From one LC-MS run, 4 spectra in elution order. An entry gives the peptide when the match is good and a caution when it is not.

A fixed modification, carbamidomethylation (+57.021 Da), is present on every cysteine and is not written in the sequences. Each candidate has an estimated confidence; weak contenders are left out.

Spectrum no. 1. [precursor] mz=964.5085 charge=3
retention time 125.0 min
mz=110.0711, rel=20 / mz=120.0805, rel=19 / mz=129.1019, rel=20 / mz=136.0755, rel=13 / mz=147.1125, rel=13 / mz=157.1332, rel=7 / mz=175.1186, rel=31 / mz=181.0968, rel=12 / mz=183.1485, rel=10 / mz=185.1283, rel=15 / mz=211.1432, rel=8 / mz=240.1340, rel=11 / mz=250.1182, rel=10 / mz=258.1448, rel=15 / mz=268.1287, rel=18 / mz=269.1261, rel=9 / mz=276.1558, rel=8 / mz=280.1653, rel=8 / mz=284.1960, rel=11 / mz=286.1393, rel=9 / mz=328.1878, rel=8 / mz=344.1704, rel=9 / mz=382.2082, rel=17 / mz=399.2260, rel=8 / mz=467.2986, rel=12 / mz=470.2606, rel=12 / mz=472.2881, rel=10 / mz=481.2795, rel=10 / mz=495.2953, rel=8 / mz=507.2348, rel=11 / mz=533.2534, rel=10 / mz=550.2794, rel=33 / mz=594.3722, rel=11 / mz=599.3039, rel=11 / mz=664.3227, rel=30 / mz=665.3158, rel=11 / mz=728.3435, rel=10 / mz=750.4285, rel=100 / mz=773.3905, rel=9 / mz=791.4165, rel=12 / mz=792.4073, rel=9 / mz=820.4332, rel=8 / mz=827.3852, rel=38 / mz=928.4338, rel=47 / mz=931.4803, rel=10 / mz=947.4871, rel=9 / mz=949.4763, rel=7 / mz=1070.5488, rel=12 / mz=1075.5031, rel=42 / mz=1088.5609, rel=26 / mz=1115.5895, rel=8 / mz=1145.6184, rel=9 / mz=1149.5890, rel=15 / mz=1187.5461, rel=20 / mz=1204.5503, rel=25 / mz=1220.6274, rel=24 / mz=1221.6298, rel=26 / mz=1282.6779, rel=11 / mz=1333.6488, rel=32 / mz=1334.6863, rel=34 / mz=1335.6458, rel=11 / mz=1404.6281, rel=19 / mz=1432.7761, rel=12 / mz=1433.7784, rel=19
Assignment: LAVIHCAGYSDPILVHTLWQDIIEK
ID confidence: high, 90%
Lower-ranked matches: -
Species: Mus musculus
Labelled peaks:
mz=110.0711, rel=20, id=imm(H) / mz=120.0805, rel=19, id=? / mz=129.1019, rel=20, id=y1-H2O / mz=136.0755, rel=13, id=imm(Y) / mz=147.1125, rel=13, id=y1 / mz=157.1332, rel=7, id=a2 / mz=175.1186, rel=31, id=? / mz=181.0968, rel=12, id=? / mz=183.1485, rel=10, id=? / mz=185.1283, rel=15, id=b2 / mz=211.1432, rel=8, id=? / mz=240.1340, rel=11, id=? / mz=250.1182, rel=10, id=? / mz=258.1448, rel=15, id=y2-H2O / mz=268.1287, rel=18, id=? / mz=269.1261, rel=9, id=? / mz=276.1558, rel=8, id=y2 / mz=280.1653, rel=8, id=? / mz=284.1960, rel=11, id=b3 / mz=286.1393, rel=9, id=? / mz=328.1878, rel=8, id=? / mz=344.1704, rel=9, id=? / mz=382.2082, rel=17, id=? / mz=399.2260, rel=8, id=? / mz=467.2986, rel=12, id=? / mz=470.2606, rel=12, id=? / mz=472.2881, rel=10, id=? / mz=481.2795, rel=10, id=? / mz=495.2953, rel=8, id=? / mz=507.2348, rel=11, id=? / mz=533.2534, rel=10, id=? / mz=550.2794, rel=33, id=? / mz=594.3722, rel=11, id=? / mz=599.3039, rel=11, id=? / mz=664.3227, rel=30, id=? / mz=665.3158, rel=11, id=? / mz=728.3435, rel=10, id=? / mz=750.4285, rel=100, id=? / mz=773.3905, rel=9, id=? / mz=791.4165, rel=12, id=? / mz=792.4073, rel=9, id=? / mz=820.4332, rel=8, id=? / mz=827.3852, rel=38, id=? / mz=928.4338, rel=47, id=? / mz=931.4803, rel=10, id=y7 / mz=947.4871, rel=9, id=? / mz=949.4763, rel=7, id=? / mz=1070.5488, rel=12, id=? / mz=1075.5031, rel=42, id=? / mz=1088.5609, rel=26, id=? / mz=1115.5895, rel=8, id=? / mz=1145.6184, rel=9, id=y9 / mz=1149.5890, rel=15, id=? / mz=1187.5461, rel=20, id=b11 / mz=1204.5503, rel=25, id=? / mz=1220.6274, rel=24, id=? / mz=1221.6298, rel=26, id=? / mz=1282.6779, rel=11, id=y10 / mz=1333.6488, rel=32, id=? / mz=1334.6863, rel=34, id=? / mz=1335.6458, rel=11, id=? / mz=1404.6281, rel=19, id=? / mz=1432.7761, rel=12, id=? / mz=1433.7784, rel=19, id=?
Another precursor seems to contribute: LPNGLVIASLENYAPLSR/2 at m/z 964.04, with 175.1186 y1 | 211.1432 b2 | 382.2082 b4 | 472.2881 y4 | 495.2953 b5 | 820.4332 y7 | 949.4763 y8 | 1149.5890 y10 | 1220.6274 y11 | 1432.7761 y13

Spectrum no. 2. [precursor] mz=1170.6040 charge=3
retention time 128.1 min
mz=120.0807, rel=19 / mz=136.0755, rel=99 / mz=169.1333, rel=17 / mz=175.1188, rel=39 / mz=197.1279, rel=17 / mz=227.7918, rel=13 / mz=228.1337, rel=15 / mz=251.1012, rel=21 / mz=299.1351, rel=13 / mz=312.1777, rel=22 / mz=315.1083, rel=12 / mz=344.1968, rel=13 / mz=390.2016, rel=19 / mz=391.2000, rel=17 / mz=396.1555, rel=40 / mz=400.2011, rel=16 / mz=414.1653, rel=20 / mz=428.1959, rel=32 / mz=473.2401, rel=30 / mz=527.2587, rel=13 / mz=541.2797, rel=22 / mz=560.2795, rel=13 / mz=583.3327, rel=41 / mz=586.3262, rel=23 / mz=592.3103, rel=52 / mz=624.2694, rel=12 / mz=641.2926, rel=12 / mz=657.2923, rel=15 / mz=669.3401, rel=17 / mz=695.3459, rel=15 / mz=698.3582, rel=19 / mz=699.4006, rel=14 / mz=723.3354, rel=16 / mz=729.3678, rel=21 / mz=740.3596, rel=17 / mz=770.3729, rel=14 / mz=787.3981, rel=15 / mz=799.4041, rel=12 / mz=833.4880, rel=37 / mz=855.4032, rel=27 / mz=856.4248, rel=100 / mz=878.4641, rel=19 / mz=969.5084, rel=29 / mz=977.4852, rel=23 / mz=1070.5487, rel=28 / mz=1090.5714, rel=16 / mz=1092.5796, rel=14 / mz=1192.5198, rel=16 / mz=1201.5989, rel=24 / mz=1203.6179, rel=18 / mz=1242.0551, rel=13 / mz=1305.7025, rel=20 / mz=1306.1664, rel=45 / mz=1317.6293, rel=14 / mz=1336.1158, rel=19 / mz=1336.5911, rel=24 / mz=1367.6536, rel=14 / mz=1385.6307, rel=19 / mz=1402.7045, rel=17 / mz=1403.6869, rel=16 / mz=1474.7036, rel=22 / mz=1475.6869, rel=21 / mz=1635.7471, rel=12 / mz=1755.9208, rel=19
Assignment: NSPVFELLPCGIIQGEPGAQAQLITFHPSFNK
ID confidence: low, 60%
Lower-ranked matches: other (low, 40%)
Labelled peaks:
mz=120.0807, rel=19, id=imm(F) / mz=136.0755, rel=99, id=? / mz=169.1333, rel=17, id=? / mz=175.1188, rel=39, id=? / mz=197.1279, rel=17, id=? / mz=227.7918, rel=13, id=? / mz=228.1337, rel=15, id=? / mz=251.1012, rel=21, id=? / mz=299.1351, rel=13, id=b3 / mz=312.1777, rel=22, id=? / mz=315.1083, rel=12, id=? / mz=344.1968, rel=13, id=? / mz=390.2016, rel=19, id=? / mz=391.2000, rel=17, id=y3-NH3 / mz=396.1555, rel=40, id=? / mz=400.2011, rel=16, id=? / mz=414.1653, rel=20, id=? / mz=428.1959, rel=32, id=? / mz=473.2401, rel=30, id=? / mz=527.2587, rel=13, id=b5-H2O / mz=541.2797, rel=22, id=? / mz=560.2795, rel=13, id=? / mz=583.3327, rel=41, id=? / mz=586.3262, rel=23, id=? / mz=592.3103, rel=52, id=y5 / mz=624.2694, rel=12, id=? / mz=641.2926, rel=12, id=? / mz=657.2923, rel=15, id=b6-NH3 / mz=669.3401, rel=17, id=? / mz=695.3459, rel=15, id=? / mz=698.3582, rel=19, id=? / mz=699.4006, rel=14, id=? / mz=723.3354, rel=16, id=? / mz=729.3678, rel=21, id=y6 / mz=740.3596, rel=17, id=? / mz=770.3729, rel=14, id=b7-NH3 / mz=787.3981, rel=15, id=b7 / mz=799.4041, rel=12, id=? / mz=833.4880, rel=37, id=? / mz=855.4032, rel=27, id=? / mz=856.4248, rel=100, id=? / mz=878.4641, rel=19, id=y16²⁺ / mz=969.5084, rel=29, id=? / mz=977.4852, rel=23, id=y8 / mz=1070.5487, rel=28, id=? / mz=1090.5714, rel=16, id=y9 / mz=1092.5796, rel=14, id=? / mz=1192.5198, rel=16, id=? / mz=1201.5989, rel=24, id=? / mz=1203.6179, rel=18, id=? / mz=1242.0551, rel=13, id=? / mz=1305.7025, rel=20, id=? / mz=1306.1664, rel=45, id=? / mz=1317.6293, rel=14, id=? / mz=1336.1158, rel=19, id=? / mz=1336.5911, rel=24, id=? / mz=1367.6536, rel=14, id=? / mz=1385.6307, rel=19, id=? / mz=1402.7045, rel=17, id=? / mz=1403.6869, rel=16, id=? / mz=1474.7036, rel=22, id=? / mz=1475.6869, rel=21, id=? / mz=1635.7471, rel=12, id=? / mz=1755.9208, rel=19, id=y16

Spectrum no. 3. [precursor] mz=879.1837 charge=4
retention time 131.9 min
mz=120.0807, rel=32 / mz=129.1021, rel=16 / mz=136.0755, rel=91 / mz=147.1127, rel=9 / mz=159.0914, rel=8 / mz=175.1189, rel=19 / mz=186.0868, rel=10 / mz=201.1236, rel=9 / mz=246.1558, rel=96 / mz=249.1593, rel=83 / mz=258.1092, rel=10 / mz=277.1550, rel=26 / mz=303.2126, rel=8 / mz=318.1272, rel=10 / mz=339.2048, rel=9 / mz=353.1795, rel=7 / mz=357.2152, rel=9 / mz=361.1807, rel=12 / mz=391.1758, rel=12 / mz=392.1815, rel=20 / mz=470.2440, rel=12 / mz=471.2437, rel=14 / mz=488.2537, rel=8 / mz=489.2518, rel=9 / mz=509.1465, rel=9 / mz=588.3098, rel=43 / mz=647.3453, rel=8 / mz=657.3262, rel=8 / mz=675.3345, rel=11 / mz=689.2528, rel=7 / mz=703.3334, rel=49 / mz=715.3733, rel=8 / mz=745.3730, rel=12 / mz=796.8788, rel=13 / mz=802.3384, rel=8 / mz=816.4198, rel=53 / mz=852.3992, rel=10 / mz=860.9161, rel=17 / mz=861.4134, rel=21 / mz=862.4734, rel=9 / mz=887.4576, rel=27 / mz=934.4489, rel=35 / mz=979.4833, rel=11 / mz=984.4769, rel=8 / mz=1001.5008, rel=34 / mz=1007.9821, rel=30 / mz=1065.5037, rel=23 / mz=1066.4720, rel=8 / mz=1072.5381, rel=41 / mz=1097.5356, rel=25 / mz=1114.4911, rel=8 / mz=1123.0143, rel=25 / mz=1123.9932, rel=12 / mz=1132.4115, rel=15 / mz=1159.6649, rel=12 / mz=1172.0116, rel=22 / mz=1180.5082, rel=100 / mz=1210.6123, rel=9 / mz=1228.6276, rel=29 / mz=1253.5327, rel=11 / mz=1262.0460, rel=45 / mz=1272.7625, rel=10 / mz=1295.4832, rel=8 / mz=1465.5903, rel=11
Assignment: CAEEAQLISSLKAEITSQESQISSYEEELLK
ID confidence: low, 60%
Lower-ranked matches: other (low, 40%)
Labelled peaks:
mz=120.0807, rel=32, id=? / mz=129.1021, rel=16, id=y1-H2O / mz=136.0755, rel=91, id=imm(Y) / mz=147.1127, rel=9, id=y1 / mz=159.0914, rel=8, id=? / mz=175.1189, rel=19, id=? / mz=186.0868, rel=10, id=? / mz=201.1236, rel=9, id=? / mz=246.1558, rel=96, id=? / mz=249.1593, rel=83, id=? / mz=258.1092, rel=10, id=? / mz=277.1550, rel=26, id=? / mz=303.2126, rel=8, id=? / mz=318.1272, rel=10, id=? / mz=339.2048, rel=9, id=? / mz=353.1795, rel=7, id=? / mz=357.2152, rel=9, id=? / mz=361.1807, rel=12, id=? / mz=391.1758, rel=12, id=? / mz=392.1815, rel=20, id=? / mz=470.2440, rel=12, id=? / mz=471.2437, rel=14, id=? / mz=488.2537, rel=8, id=? / mz=489.2518, rel=9, id=? / mz=509.1465, rel=9, id=? / mz=588.3098, rel=43, id=? / mz=647.3453, rel=8, id=? / mz=657.3262, rel=8, id=b12-NH3²⁺ / mz=675.3345, rel=11, id=? / mz=689.2528, rel=7, id=b6 / mz=703.3334, rel=49, id=? / mz=715.3733, rel=8, id=? / mz=745.3730, rel=12, id=? / mz=796.8788, rel=13, id=? / mz=802.3384, rel=8, id=b7 / mz=816.4198, rel=53, id=? / mz=852.3992, rel=10, id=? / mz=860.9161, rel=17, id=? / mz=861.4134, rel=21, id=? / mz=862.4734, rel=9, id=? / mz=887.4576, rel=27, id=? / mz=934.4489, rel=35, id=? / mz=979.4833, rel=11, id=? / mz=984.4769, rel=8, id=? / mz=1001.5008, rel=34, id=? / mz=1007.9821, rel=30, id=? / mz=1065.5037, rel=23, id=? / mz=1066.4720, rel=8, id=? / mz=1072.5381, rel=41, id=? / mz=1097.5356, rel=25, id=y9 / mz=1114.4911, rel=8, id=? / mz=1123.0143, rel=25, id=? / mz=1123.9932, rel=12, id=? / mz=1132.4115, rel=15, id=? / mz=1159.6649, rel=12, id=? / mz=1172.0116, rel=22, id=? / mz=1180.5082, rel=100, id=? / mz=1210.6123, rel=9, id=y10 / mz=1228.6276, rel=29, id=? / mz=1253.5327, rel=11, id=? / mz=1262.0460, rel=45, id=? / mz=1272.7625, rel=10, id=? / mz=1295.4832, rel=8, id=? / mz=1465.5903, rel=11, id=?

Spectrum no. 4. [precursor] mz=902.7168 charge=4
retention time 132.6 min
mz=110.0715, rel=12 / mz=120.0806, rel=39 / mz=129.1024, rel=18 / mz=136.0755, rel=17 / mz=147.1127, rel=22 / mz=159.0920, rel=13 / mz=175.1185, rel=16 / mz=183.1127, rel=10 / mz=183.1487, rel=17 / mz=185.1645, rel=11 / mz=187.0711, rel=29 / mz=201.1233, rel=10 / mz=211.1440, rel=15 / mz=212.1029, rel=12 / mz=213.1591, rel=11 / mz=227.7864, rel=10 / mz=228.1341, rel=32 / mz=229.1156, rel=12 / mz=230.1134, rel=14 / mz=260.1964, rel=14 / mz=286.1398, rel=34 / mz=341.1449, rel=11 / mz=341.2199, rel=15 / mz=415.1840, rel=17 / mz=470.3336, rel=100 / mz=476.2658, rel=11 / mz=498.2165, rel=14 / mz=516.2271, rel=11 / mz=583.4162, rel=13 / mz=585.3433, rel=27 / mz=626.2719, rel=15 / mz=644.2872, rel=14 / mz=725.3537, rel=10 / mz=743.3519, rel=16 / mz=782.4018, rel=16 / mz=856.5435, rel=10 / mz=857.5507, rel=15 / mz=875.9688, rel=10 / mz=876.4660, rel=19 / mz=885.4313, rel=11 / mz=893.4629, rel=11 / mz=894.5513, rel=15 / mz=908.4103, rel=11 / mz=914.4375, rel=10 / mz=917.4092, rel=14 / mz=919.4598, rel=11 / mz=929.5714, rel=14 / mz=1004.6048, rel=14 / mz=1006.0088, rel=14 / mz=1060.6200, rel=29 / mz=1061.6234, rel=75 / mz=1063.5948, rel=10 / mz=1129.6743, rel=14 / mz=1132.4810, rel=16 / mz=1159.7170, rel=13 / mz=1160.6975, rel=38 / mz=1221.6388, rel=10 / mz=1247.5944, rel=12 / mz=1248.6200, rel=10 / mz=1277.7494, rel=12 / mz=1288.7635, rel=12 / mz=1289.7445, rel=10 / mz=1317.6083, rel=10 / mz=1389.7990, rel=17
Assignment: IVQVAQAMSLTEDVLAAALADHLPEDKWSSDKR
ID confidence: low, 60%
Lower-ranked matches: other (low, 40%)
Labelled peaks:
mz=110.0715, rel=12, id=imm(H) / mz=120.0806, rel=39, id=? / mz=129.1024, rel=18, id=? / mz=136.0755, rel=17, id=? / mz=147.1127, rel=22, id=? / mz=159.0920, rel=13, id=imm(W) / mz=175.1185, rel=16, id=y1 / mz=183.1127, rel=10, id=? / mz=183.1487, rel=17, id=? / mz=185.1645, rel=11, id=a2 / mz=187.0711, rel=29, id=? / mz=201.1233, rel=10, id=? / mz=211.1440, rel=15, id=? / mz=212.1029, rel=12, id=? / mz=213.1591, rel=11, id=b2 / mz=227.7864, rel=10, id=? / mz=228.1341, rel=32, id=? / mz=229.1156, rel=12, id=? / mz=230.1134, rel=14, id=? / mz=260.1964, rel=14, id=? / mz=286.1398, rel=34, id=? / mz=341.1449, rel=11, id=? / mz=341.2199, rel=15, id=b3 / mz=415.1840, rel=17, id=? / mz=470.3336, rel=100, id=? / mz=476.2658, rel=11, id=? / mz=498.2165, rel=14, id=? / mz=516.2271, rel=11, id=? / mz=583.4162, rel=13, id=? / mz=585.3433, rel=27, id=? / mz=626.2719, rel=15, id=? / mz=644.2872, rel=14, id=? / mz=725.3537, rel=10, id=? / mz=743.3519, rel=16, id=? / mz=782.4018, rel=16, id=? / mz=856.5435, rel=10, id=? / mz=857.5507, rel=15, id=? / mz=875.9688, rel=10, id=? / mz=876.4660, rel=19, id=? / mz=885.4313, rel=11, id=? / mz=893.4629, rel=11, id=? / mz=894.5513, rel=15, id=? / mz=908.4103, rel=11, id=? / mz=914.4375, rel=10, id=? / mz=917.4092, rel=14, id=? / mz=919.4598, rel=11, id=? / mz=929.5714, rel=14, id=? / mz=1004.6048, rel=14, id=? / mz=1006.0088, rel=14, id=? / mz=1060.6200, rel=29, id=? / mz=1061.6234, rel=75, id=? / mz=1063.5948, rel=10, id=? / mz=1129.6743, rel=14, id=? / mz=1132.4810, rel=16, id=? / mz=1159.7170, rel=13, id=? / mz=1160.6975, rel=38, id=? / mz=1221.6388, rel=10, id=? / mz=1247.5944, rel=12, id=y10 / mz=1248.6200, rel=10, id=? / mz=1277.7494, rel=12, id=? / mz=1288.7635, rel=12, id=? / mz=1289.7445, rel=10, id=? / mz=1317.6083, rel=10, id=? / mz=1389.7990, rel=17, id=?
Another precursor seems to contribute: DAVETQVGFSWLPLLK/2 at m/z 901.99, with 147.1127 y1 | 187.0711 b2 | 260.1964 y2 | 286.1398 b3 | 415.1840 b4 | 470.3336 y4 | 516.2271 b5 | 583.4162 y5 | 644.2872 b6 | 743.3519 b7 | 1060.6200 y9

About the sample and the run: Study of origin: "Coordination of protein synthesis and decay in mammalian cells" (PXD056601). In terms of species, the sample is from Mus musculus. Digestion protease: trypsin. MS instrument: Orbitrap Exploris 480 | fragmentation: HCD.